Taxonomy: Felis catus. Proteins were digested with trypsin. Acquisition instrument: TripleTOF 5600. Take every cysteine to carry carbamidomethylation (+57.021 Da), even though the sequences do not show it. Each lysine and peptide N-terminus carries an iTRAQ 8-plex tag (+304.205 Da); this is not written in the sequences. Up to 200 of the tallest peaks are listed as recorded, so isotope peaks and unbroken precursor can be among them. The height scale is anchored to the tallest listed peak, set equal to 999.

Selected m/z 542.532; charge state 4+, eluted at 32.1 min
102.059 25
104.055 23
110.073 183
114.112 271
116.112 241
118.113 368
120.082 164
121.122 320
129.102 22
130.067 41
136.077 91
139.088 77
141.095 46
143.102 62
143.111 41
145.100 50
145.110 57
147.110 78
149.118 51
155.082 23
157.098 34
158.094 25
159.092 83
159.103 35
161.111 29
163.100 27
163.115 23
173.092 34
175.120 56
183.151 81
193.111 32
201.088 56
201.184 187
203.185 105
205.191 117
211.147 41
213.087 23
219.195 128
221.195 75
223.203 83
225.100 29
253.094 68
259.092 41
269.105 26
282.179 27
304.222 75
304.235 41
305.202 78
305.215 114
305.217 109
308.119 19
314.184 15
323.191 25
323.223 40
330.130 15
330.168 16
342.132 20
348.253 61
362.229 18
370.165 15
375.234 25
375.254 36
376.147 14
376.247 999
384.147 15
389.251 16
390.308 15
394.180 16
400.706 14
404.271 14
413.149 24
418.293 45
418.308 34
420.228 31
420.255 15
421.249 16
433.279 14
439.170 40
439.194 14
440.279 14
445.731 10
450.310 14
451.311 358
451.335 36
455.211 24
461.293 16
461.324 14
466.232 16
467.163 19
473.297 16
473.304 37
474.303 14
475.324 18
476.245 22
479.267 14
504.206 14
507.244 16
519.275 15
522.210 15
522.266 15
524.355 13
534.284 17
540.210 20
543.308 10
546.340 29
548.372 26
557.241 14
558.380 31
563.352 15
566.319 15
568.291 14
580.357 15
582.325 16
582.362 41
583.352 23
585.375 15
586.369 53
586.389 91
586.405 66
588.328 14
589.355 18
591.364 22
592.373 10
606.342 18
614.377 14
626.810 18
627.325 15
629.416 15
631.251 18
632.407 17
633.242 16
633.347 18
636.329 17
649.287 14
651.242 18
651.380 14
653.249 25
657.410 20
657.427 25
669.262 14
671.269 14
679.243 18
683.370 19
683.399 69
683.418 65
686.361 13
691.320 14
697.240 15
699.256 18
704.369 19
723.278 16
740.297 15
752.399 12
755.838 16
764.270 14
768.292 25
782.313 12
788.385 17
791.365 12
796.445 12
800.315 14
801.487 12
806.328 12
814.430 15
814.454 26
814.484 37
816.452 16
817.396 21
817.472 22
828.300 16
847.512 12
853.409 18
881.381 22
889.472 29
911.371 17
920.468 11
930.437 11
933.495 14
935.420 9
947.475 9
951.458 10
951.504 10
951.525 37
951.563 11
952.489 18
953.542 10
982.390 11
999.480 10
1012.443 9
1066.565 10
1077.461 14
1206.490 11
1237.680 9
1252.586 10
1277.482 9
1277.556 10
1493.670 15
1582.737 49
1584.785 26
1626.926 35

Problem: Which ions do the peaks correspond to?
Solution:
ion	m/z
y1+ +K	451.311
y2+ +M	582.362
y3+ +T	683.399
y4+ +M	814.454
y5+ +H	951.504
y7++ +WD	626.810
y8++ +E	691.320
y10++ +AE	791.365
b1+ +A	376.247
b2+ +P	473.304
b3+ +L	586.389
b4+ +A	657.427
y4-H2O+	796.445
y5-H2O+	933.495
y9-NH3+	1493.670
a1+	348.253
internal AEE	330.130
imm M	104.055
imm H	110.073
imm W	159.092
cleaved tag	305.215
tag reporter	114.112
tag reporter	116.112
tag reporter	118.113
tag reporter	121.122
b2+ isotope	474.303

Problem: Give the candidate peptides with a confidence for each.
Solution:
1. APLAEEWDHMTMK, probability 0.99

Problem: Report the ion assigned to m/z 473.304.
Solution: m/z 473.304 is b2+: the first 2 residues (AP), charge 1+.

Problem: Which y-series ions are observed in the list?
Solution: y1, y2, y3, y4, y5, y7, y8 and y10.

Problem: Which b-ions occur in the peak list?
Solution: b1, b2, b3 and b4.